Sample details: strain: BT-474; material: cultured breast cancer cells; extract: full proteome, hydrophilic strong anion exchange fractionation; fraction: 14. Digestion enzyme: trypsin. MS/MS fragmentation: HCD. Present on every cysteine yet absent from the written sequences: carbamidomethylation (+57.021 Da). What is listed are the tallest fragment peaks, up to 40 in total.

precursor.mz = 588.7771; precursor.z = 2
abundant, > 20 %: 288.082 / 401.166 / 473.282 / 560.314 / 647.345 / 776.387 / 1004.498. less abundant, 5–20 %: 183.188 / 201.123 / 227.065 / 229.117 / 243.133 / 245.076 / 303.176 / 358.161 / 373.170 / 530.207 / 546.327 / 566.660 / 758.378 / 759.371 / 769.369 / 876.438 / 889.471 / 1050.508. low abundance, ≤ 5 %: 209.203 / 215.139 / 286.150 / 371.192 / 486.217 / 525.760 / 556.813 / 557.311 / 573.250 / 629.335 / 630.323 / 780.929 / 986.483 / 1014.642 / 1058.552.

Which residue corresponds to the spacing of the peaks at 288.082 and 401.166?
Here the gap is 113.084, a match for leucine or isoleucine (L/I) with its residue mass of 113.084.

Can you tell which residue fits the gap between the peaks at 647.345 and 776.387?
The spacing comes out at 129.042. That corresponds to glutamate (E), residue mass 129.043.

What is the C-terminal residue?
R (arginine).

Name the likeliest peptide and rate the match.
(+43.01)-EDLESSGLQR (very strong, 99%)

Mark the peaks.
303.18 [y2], 473.28 [y4], 560.31 [y5], 647.35 [y6], 776.39 [y7], 889.47 [y8], 1004.50 [y9], 288.08 [b2], 401.17 [b3], 530.21 [b4], 286.15 [y2-NH3], 629.34 [y6-H2O], 630.32 [y6-NH3], 758.38 [y7-H2O], 986.48 [y9-H2O], 373.17 [a3], 201.12 [internal DL-CO], 215.14 [internal LE-CO], 229.12 [internal DL], 243.13 [internal LE], 358.16 [internal DLE]

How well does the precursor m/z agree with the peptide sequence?
Compared with the calculated m/z (588.7782), the error amounts to -1.9 ppm.

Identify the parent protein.
Jupiter microtubule associated homolog 1 (JPT1, Q9UK76), residues 75 to 84.

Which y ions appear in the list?
y2, y4, y5, y6, y7, y8 and y9.

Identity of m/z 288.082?
The peak at m/z 288.082 is b2: the first 2 residues (ED), charge 1+.